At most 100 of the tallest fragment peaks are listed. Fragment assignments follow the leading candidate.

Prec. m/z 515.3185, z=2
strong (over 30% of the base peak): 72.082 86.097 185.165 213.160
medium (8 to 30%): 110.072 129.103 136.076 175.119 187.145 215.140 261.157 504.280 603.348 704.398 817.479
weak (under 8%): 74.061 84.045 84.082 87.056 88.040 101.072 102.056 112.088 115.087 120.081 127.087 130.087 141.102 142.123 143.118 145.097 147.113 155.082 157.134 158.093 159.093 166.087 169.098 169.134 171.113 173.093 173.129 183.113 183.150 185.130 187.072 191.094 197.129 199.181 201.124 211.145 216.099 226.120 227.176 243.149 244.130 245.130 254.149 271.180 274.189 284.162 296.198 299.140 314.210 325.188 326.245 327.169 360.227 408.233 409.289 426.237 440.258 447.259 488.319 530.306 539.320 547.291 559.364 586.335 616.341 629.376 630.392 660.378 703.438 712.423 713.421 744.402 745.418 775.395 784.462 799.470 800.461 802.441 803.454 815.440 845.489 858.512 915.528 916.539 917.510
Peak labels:
147.11 → y1
261.16 → y2
360.23 → y3
447.26 → y4
504.28 → y5
603.35 → y6
704.40 → y7
817.48 → y8
213.16 → b2
326.25 → b3
129.10 → y1-H2O
130.09 → y1-NH3
244.13 → y2-NH3
799.47 → y8-H2O
800.46 → y8-NH3
185.17 → a2
173.13 → int TV-CO
183.11 → int TV-H2O
187.15 → int LT-CO
197.13 → int LT-H2O
201.12 → int TV
215.14 → int LT
296.20 → int VLT-H2O
314.21 → int VLT
72.08 → imm V
74.06 → imm T
84.08 → imm K-NH3
86.10 → imm L/I
87.06 → imm N
Assignment: LVLTVGSVNK
Assignment confidence: 0.99
Modifications: none
Share of listed intensity explained: 65%
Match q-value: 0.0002
Species: Streptomyces rimosus

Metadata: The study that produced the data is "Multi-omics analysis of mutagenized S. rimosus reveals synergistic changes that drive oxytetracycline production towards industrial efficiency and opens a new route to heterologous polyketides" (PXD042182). Sample species: Streptomyces rimosus subsp. rimosus. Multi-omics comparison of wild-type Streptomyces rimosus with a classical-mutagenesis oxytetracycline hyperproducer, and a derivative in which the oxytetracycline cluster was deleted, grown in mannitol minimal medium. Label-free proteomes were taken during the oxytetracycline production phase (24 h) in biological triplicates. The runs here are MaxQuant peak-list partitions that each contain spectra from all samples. Experimental condition: material: cells. Protease for the digest: trypsin. Spectra from Q Exactive HF. Note that fragments of known charge are reported as if singly charged.